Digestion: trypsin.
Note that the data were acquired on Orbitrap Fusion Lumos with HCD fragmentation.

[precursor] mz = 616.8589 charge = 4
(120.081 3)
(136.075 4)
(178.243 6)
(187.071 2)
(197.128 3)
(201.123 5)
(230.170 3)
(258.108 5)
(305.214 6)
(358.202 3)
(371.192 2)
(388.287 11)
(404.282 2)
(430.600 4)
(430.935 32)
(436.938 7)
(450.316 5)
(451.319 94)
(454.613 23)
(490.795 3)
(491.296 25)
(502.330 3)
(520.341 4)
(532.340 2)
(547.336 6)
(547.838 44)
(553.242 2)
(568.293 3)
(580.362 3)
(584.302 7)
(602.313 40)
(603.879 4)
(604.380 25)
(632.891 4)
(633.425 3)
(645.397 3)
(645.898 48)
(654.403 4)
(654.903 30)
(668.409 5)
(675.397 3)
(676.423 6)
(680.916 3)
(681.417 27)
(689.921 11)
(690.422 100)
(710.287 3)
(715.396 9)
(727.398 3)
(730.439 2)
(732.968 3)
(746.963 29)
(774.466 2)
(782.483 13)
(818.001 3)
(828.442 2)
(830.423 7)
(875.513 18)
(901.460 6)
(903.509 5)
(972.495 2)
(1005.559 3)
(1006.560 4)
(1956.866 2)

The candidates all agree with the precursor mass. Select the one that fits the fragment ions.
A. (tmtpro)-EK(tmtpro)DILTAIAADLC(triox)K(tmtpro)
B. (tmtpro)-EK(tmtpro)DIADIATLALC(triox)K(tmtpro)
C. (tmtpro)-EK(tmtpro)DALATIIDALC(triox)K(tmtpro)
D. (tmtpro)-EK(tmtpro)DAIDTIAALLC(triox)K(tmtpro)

A ((tmtpro)-EK(tmtpro)DILTAIAADLC(triox)K(tmtpro)).

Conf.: 90%
Matched peaks: [(690.422, "b(7)++"), (451.319, "y(1)"), (645.898, "b(6)-H2O++"), (547.838, "b(4)++"), (602.313, "y(2)"), (654.903, "b(6)++"), (746.963, "b(8)++"), (681.417, "b(7)-H2O++"), (604.380, "b(5)++"), (491.296, "b(3)++"), (875.513, "b(11)++"), (782.483, "b(9)++"), (715.396, "y(3)"), (830.423, "y(4)"), (584.302, "y(2)-H2O"), (901.460, "y(5)"), (305.214, "tag ion"), (258.108, "internal AAD"), (358.202, "y(3)++"), (818.001, "b(10)++"), (371.192, "internal IAAD"), (972.495, "y(6)"), (187.071, "internal AD")]